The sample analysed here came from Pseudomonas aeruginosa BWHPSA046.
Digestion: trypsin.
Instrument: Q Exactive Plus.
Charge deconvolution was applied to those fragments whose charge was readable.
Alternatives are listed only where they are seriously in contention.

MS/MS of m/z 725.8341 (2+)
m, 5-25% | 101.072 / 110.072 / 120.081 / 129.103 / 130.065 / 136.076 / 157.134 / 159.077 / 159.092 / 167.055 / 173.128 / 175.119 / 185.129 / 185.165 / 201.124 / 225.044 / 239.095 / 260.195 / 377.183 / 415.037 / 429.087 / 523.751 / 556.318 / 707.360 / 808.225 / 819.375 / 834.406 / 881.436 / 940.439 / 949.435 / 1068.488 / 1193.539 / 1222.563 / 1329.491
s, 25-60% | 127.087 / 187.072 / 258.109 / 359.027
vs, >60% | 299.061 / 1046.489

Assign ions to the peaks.
175.119 y1; 556.318 y5; 834.406 y7; 949.435 y8; 1046.489 y9; 523.751 y9(2+); 187.072 b2; 258.109 b3; 159.077 a2; 120.081 imm F; 136.076 imm Y

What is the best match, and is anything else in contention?
GEAFPDYDGNPLR
Certainty: 99%
Also possible: n/a

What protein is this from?
5-oxoprolinase subunit A 3 (pxpA3, Q9HVR0), residues 210 to 222.